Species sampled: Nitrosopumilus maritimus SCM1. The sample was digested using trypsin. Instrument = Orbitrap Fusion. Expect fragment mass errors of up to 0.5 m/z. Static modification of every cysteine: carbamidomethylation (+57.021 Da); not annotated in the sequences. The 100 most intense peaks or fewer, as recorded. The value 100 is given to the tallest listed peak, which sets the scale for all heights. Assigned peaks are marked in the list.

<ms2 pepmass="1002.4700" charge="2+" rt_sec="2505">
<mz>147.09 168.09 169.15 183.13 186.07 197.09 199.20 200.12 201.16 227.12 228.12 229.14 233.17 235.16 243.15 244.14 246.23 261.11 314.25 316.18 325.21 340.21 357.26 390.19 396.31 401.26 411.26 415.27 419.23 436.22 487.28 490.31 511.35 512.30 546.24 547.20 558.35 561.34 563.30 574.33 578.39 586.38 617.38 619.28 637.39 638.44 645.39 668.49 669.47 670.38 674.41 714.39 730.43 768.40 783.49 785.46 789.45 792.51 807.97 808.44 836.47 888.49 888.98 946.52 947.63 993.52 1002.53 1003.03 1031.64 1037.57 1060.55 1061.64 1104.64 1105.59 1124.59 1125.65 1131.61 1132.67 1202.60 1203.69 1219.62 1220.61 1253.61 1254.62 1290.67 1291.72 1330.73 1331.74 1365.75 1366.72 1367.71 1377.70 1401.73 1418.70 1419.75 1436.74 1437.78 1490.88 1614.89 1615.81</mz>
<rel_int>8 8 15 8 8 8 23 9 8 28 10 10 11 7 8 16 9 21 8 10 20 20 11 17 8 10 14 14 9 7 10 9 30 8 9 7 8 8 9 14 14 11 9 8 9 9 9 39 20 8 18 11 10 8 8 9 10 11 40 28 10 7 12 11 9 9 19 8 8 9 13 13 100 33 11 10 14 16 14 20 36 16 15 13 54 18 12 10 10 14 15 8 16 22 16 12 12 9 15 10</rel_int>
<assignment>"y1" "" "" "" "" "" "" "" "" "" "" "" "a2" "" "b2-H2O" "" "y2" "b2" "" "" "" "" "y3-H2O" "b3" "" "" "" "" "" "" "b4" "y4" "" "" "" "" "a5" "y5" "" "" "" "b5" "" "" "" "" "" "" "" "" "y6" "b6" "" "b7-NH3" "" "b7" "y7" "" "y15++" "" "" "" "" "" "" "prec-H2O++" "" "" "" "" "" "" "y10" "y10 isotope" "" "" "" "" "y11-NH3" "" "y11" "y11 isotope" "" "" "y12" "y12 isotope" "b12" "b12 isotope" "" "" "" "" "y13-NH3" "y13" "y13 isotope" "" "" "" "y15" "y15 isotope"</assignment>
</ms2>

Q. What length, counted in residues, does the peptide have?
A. Its length is 18 residues.

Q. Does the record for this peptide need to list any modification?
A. None to report.

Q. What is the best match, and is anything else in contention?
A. MEEPVQADPFADLADEVK
Certainty: 0.99

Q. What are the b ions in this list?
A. b2, b3, b4, b5, b6, b7 and b12.

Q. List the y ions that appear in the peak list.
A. y1, y2, y4, y5, y6, y7, y10, y11, y12, y13 and y15.

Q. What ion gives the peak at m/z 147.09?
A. At m/z 147.09: y1, corresponding to the last residue (K), charge 1+.